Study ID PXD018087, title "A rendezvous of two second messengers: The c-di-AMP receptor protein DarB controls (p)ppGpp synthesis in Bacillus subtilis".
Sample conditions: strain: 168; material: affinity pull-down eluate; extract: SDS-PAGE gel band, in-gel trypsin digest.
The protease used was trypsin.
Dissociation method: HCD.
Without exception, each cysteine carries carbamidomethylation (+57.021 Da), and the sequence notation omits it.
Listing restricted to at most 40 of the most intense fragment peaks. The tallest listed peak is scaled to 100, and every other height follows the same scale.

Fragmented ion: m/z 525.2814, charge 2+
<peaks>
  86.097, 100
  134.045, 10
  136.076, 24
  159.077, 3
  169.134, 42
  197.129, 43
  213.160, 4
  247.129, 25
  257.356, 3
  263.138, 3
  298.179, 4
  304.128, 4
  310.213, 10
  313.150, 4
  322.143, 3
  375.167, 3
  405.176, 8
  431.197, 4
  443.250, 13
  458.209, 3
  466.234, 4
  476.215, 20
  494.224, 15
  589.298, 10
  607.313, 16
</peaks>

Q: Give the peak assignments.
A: immonium L/I = 86.097; y_1 = 134.045; immonium Y = 136.076; b_2 = 159.077; internal PV-CO = 169.134; internal PV = 197.129; internal VL = 213.160; y_2 = 247.129; b_3-H2O = 304.128; internal IPV = 310.213; b_3 = 322.143; b_4-H2O = 405.176; y_4 = 443.250; a_5 = 466.234; b_5-H2O = 476.215; b_5 = 494.224; b_6-H2O = 589.298; b_6 = 607.313

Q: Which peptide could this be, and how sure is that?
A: TGYTAIPVLD
Estimated probability: 99%
Alternatives: none

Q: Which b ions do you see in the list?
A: b2, b3, b5 and b6.

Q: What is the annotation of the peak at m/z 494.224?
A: For m/z 494.224, the assignment is b_5: the first 5 residues (TGYTA), charge 1+.